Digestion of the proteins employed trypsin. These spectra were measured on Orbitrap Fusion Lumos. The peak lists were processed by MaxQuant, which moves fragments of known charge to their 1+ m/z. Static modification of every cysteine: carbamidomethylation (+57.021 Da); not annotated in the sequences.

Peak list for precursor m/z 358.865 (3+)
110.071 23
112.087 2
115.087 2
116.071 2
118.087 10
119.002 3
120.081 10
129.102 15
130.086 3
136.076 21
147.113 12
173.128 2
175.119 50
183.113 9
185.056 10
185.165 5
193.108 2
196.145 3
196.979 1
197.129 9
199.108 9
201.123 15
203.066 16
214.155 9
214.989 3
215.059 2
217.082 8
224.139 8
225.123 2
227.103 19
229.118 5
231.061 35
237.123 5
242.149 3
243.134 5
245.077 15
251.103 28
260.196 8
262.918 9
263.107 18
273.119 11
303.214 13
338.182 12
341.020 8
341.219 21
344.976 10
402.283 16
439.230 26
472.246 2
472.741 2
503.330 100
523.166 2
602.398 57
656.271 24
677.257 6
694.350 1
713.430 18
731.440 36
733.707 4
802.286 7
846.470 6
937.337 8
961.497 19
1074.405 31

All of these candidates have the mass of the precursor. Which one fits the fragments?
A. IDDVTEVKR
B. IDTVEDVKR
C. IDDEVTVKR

Answer: C
Ion matches (b and y): 7 for A, 6 for B and 9 for C.

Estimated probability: 99%
Annotation:
175.119	y1
303.214	y2
402.283	y3
503.330	y4
602.398	y5
731.440	y6
846.470	y7
961.497	y8
229.118	b2
713.430	y6-H2O
472.246	y8-H2O 2+
472.741	y8-NH3 2+
201.123	a2
112.087	Imm-R-NH3